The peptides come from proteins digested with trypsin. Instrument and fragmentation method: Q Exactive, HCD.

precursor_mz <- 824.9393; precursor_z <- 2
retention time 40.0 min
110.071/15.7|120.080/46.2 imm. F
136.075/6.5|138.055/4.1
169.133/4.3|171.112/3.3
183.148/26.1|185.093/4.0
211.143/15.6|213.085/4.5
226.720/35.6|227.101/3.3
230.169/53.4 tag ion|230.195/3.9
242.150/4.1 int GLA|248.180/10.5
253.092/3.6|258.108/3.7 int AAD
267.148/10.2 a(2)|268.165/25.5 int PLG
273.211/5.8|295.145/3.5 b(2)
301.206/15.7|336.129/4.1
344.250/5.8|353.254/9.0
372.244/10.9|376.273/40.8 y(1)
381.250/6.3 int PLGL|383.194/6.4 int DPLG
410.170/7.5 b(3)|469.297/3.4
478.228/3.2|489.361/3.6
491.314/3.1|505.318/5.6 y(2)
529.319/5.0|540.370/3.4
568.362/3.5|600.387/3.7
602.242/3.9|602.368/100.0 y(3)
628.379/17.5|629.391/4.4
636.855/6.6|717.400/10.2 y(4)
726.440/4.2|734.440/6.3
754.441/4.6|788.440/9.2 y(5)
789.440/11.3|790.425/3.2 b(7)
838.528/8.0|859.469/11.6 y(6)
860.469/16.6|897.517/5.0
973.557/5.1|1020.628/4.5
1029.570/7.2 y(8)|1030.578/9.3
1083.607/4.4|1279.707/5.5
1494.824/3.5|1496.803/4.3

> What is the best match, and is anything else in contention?
1) FFDPLGLAADPEK[TMT6plex] (99%)

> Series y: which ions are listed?
y1, y2, y3, y4, y5, y6 and y8.

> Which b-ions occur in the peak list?
b2, b3 and b7.